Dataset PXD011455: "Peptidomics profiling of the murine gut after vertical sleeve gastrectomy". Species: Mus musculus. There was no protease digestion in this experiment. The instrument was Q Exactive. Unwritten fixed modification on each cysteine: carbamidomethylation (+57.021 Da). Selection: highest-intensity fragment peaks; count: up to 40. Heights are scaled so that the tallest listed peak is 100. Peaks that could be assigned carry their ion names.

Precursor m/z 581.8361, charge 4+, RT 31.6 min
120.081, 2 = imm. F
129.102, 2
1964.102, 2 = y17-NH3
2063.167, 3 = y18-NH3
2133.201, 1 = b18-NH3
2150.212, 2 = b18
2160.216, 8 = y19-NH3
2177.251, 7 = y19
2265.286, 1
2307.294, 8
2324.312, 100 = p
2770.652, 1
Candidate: FPVGRVHRLLRKGNYAERVG
P(correct): 0.60
Measured neutral mass: 2323.315 Da